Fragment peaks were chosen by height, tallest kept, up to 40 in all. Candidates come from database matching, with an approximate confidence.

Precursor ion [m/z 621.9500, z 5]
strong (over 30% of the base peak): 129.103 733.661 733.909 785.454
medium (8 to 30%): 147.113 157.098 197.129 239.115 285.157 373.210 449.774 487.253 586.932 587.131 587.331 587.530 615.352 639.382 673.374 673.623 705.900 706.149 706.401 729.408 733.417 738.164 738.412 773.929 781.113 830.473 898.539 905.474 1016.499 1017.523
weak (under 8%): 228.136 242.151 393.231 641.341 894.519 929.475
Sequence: GVQLQTHPNVDKKLFTAESLIGLKNPEK via the M+1 peak
Reliability: medium, 70%
Other candidates: GVQLQTHPN(+0.98)VDKKLFTAESLIGLKNPEK, very low, 10%; GVQLQ(+0.98)THPNVDKKLFTAESLIGLKNPEK, very low, 10%
Protein: Coatomer subunit delta (ARCN1, P48444)
Taxon: Homo sapiens
Measured neutral mass: 3104.714 Da (M+1 peak)
Fragment ions for the leading candidate: y1 = 147.113, y3 = 373.210, y4 = 487.253, y5 = 615.352, y7 = 785.454, y7^2 = 393.231, y8 = 898.539, y8^2 = 449.774, y14^2 = 773.929, y15^2 = 830.473, y16^2 = 894.519, y17^3 = 639.382, y21^3 = 781.113, b2 = 157.098, b3 = 285.157, a2 = 129.103, internal VQ = 228.136, internal TH = 239.115, internal QL = 242.151

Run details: The sample was obtained from Homo sapiens. Digestion: trypsin. These are HCD spectra.